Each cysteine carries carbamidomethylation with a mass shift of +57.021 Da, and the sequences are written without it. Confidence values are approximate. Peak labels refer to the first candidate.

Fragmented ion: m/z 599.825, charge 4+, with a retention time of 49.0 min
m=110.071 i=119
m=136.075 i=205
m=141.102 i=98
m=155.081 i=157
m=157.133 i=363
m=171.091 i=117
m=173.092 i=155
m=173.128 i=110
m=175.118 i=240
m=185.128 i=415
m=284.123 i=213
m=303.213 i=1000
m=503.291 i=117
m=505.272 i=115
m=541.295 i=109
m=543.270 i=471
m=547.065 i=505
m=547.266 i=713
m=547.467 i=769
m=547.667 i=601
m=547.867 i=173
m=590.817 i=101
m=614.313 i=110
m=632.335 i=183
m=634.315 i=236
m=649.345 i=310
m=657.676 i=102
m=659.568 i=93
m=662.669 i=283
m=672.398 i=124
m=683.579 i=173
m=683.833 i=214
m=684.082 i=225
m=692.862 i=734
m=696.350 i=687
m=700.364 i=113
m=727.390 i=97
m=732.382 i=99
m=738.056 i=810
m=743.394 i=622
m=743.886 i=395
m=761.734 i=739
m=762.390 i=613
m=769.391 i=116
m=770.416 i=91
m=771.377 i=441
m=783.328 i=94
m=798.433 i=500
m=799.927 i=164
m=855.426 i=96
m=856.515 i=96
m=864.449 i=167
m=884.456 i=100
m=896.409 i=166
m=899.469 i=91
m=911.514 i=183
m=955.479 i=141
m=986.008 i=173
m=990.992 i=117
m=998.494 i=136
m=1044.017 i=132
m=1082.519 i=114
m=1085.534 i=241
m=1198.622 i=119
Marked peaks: 175.118 is y1, 303.213 is y2, 505.272 is y4, 634.315 is y5, 771.377 is y6, 884.456 is y7, 998.494 is y8, 1085.534 is y9, 543.270 is y9(2+), 1198.622 is y10, 649.345 is y11(2+), 692.862 is y12(2+), 799.927 is y14(2+), 864.449 is y15(2+), 986.008 is y17(2+), 657.676 is y17(3+), 700.364 is y18(3+), 738.056 is y19(3+), 761.734 is y20(3+), 185.128 is b2, 541.295 is b5, 798.433 is b7, 911.514 is b8, 157.133 is a2, 110.071 is imm. H
Top hit: IALQDKEITSVLSNLHESN[Deamidated]KR
Chance of being right: 0.99
Calculated monoisotopic mass: 2395.2707 Da; Intensity explained: 47%; Backbone bonds with an ion: 19 of 20; Species: Saccharomyces cerevisiae

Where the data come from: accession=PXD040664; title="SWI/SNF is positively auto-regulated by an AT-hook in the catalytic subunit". Taxon: Saccharomyces cerevisiae. The study examines how the AT-hook in the catalytic subunit Snf2 regulates yeast SWI/SNF chromatin remodeling activity. Here, purified yeast SWI/SNF bound to nucleosomes was chemically crosslinked and analysed by crosslinking mass spectrometry to map contacts of the AT-hook with the SnAC and ATPase domains and with histones. FLAG-purified SWI/SNF with 29N59 nucleosomes and Gal4-VP16, BS3 crosslinked, TCA precipitated, reduced, alkylated, trypsin digested, C18 desalted, strong cation exchange fractionated; LTQ Orbitrap Elite; pLink and Nexus crosslink search. Sample details: material: purified SWI/SNF complex bound to nucleosomes; treatment: BS3 crosslinking; dose: 115 uM BS3; time: 2 h crosslinking. Digested with trypsin. Acquisition: HCD on LTQ Orbitrap Elite.